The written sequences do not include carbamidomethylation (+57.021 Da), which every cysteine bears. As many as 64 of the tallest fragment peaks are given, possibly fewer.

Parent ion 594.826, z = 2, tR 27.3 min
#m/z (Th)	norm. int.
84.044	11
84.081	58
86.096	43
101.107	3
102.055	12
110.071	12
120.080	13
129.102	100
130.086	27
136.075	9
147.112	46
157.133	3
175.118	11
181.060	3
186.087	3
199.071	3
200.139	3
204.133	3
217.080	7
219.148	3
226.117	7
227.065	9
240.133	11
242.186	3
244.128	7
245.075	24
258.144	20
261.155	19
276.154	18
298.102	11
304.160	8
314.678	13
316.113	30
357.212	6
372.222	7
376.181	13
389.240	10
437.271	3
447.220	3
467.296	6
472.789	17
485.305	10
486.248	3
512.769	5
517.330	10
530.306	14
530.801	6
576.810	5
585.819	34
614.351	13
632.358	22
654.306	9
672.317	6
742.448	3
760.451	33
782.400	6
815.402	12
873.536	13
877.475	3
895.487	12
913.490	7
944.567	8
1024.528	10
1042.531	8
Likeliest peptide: EDALKDKIEK (0.99)
Mods: none | Chemical formula: C51H89N13O19 | Calculated mass: 1187.6398 Da | Explained intensity: 80% | Bond coverage: 9 of 9 | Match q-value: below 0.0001 | Source protein: HSP90B (MEDL_30224, A0A8S3SEB5) | Location: 287-296 | Observed mass: 1187.637 Da
Assignments: [(129.102, "y1-H2O+"), (84.081, "imm. K-NH3"), (147.112, "y1+"), (86.096, "imm. L/I"), (585.819, "precursor-H2O++"), (760.451, "y6+"), (316.113, "b3+"), (130.086, "y1-NH3+"), (245.075, "b2+"), (632.358, "y5+"), (258.144, "y2-H2O+"), (276.154, "y2+"), (472.789, "y8++"), (530.306, "y9++"), (873.536, "y7+"), (614.351, "y5-H2O+"), (102.055, "a1+"), (895.487, "b8-H2O+"), (84.044, "imm. E-H2O"), (298.102, "b3-H2O+"), (485.305, "internal LKDK"), (389.240, "y3+"), (517.330, "y4+"), (1024.528, "b9-H2O+"), (227.065, "b2-H2O+"), (654.306, "b6-H2O+"), (944.567, "y8+"), (1042.531, "b9+"), (217.080, "a2+"), (244.128, "internal KD"), (372.222, "internal KDK"), (913.490, "b8+"), (357.212, "internal LKD"), (782.400, "b7-H2O+"), (672.317, "b6+"), (512.769, "b9-H2O++"), (437.271, "y7++"), (242.186, "internal LK"), (742.448, "y6-H2O+"), (101.107, "imm. K")]

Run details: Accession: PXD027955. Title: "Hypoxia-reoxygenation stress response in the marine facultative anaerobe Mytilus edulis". Species sampled: Mytilus edulis. Recorded for this sample: material: digestive gland mitochondria; extract: phosphoprotein enrichment; treatment: normoxic control. Peptides were generated by digestion with trypsin. Analysis was carried out on Q Exactive.